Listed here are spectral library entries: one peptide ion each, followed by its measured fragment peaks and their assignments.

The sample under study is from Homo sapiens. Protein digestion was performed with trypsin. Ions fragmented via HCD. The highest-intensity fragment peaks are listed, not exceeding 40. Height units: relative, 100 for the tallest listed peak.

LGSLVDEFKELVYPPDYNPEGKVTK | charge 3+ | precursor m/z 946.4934
129.102;21 "y1-H2O"
136.076;49 "imm Y"
147.113;11 "y1"
171.113;11 "b2"
230.150;11 "a3"
233.128;11
240.134;15 "b3-H2O"
248.160;22 "y2"
258.144;19 "b3"
310.140;15 "PPD internal"
343.233;13 "a4"
347.229;10 "y3"
357.213;10 "GSLV internal"
371.228;14 "b4"
412.218;15 "PEGK internal"
442.303;11 "a5"
470.293;14 "b5"
473.204;10 "YPPD internal"
532.346;11 "y5"
587.243;17 "PPDYN internal"
624.319;11 "y11 2+"
624.818;13 "y11 2+ 13C"
633.363;9
663.839;16 "y12-H2O 2+"
672.843;100 "y12 2+"
758.440;43 "y7"
813.341;18
861.436;18 "b8"
872.488;10 "y8"
998.457;20
1035.547;14 "y9"
1097.530;11
1118.570;27 "b10"
1150.568;12 "y10"
1231.654;21 "b11"
1247.624;49 "y11"
1330.725;17 "b12"
1344.676;63 "y12"
1494.796;12
1507.747;13 "y13"
How sure: 99%

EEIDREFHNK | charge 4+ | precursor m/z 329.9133
102.056;31 "a1"
110.072;100 "imm H"
120.082;68 "imm F"
129.067;28
129.103;56 "y1-H2O"
130.087;27 "y1-NH3"
147.114;29 "y1"
167.083;21
195.078;36
197.130;57
199.612;15 "y3 2+"
209.093;16
213.088;24
226.120;19
241.083;14 "b2-H2O"
244.131;15 "y2-NH3"
252.111;21 "HN internal"
255.111;18
261.157;41 "y2"
270.032;22
272.137;14 "DR internal"
273.147;21 "y4 2+"
308.163;14
315.825;77 "y7 3+"
316.493;18
343.158;24
353.520;21 "y8 3+"
390.530;30
398.217;24 "y3"
400.180;22
401.180;26 "DRE internal"
409.186;24
455.715;17
464.722;28 "y7-NH3 2+"
473.233;58 "y7 2+"
496.253;14
548.249;24 "DREF internal"
625.298;19 "b5-H2O"
685.310;20
772.365;15
How sure: 99%

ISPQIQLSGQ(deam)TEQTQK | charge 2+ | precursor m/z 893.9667
101.071;15 "imm Q"
115.087;11
129.102;8 "y1-H2O"
147.113;8 "y1"
198.124;13 "PQ-CO internal"
226.119;100 "PQ internal"
242.150;9 "QI internal"
311.208;8
313.152;10 "SPQ internal"
339.203;43 "PQI internal"
376.220;15 "y3"
426.234;16 "b4"
467.261;28 "PQIQ internal"
504.278;16 "y4"
539.319;11 "b5"
554.293;8
580.347;13 "PQIQL internal"
633.322;10 "y5"
634.286;13
667.378;15 "b6"
734.368;18 "y6"
776.390;10
784.898;8 "y14-H2O 2+"
785.393;15 "y14-NH3 2+"
793.905;86 "y14 2+"
860.377;10
863.411;7 "y7"
919.447;10
920.432;46 "y8"
964.593;7
989.458;7 "y9-H2O"
1006.479;20
1007.466;89 "y9"
1119.561;10
1120.549;62 "y10"
1230.598;14 "y11-H2O"
1231.584;37 "y11-NH3"
1248.611;59 "y11"
1360.703;9
1361.693;55 "y12"
How sure: 99%

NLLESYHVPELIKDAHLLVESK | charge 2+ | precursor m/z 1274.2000
200.139;27 "a2"
209.140;10 "HV-CO internal"
228.134;22 "b2"
234.145;11 "y2"
237.134;16 "HV internal"
322.188;11 "AHL internal"
341.218;27 "b3"
388.160;20 "SYH internal"
462.257;13 "y4"
470.260;16 "b4"
517.206;10 "ESYH internal"
534.339;12
539.284;11 "b5-H2O"
575.340;22 "y5"
678.393;12
688.426;12 "y6"
702.349;12 "b6-H2O"
720.360;12 "b6"
825.479;15 "y7"
829.421;37 "a7"
857.414;100 "b7"
896.523;24 "y8"
928.485;26 "a8"
939.468;12 "b8-NH3"
956.482;62 "b8"
973.037;14
1003.538;11
1011.553;12 "y9"
1017.574;39
1043.577;10 "b18 2+"
1116.650;10
1130.657;29
1229.721;32
1358.770;22
1365.816;10 "y12"
1371.738;12
1372.739;14
1573.920;14
1591.905;99 "y14"
1690.992;14 "y15"
How sure: 99%

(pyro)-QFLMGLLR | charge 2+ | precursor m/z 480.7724
116.071;2
120.082;3 "imm F"
156.114;4
157.109;1 "y1-H2O"
158.094;4 "y1-NH3"
169.135;9
171.114;2 "GL internal"
175.120;27 "y1"
189.070;2 "MG internal"
217.138;5 "LM-CO internal"
228.172;1
231.114;8 "a2"
239.177;2
245.133;1 "LM internal"
253.167;1
259.110;3 "b2"
271.178;10 "y2-NH3"
284.198;2 "GLL internal"
288.205;24 "y2"
302.155;4 "LMG internal"
344.199;9 "a3"
372.194;28 "b3"
384.264;1 "y3-NH3"
389.810;1
401.290;7 "y3"
407.820;1
423.274;3
427.237;4
435.962;4
440.301;1 "y4-H2O"
441.285;5 "y4-NH3"
458.311;100 "y4"
463.812;2
503.236;3 "b4"
532.261;2 "a5"
560.258;3 "b5"
572.326;2 "y5-NH3"
589.353;40 "y5"
702.437;5 "y6"
How sure: 99%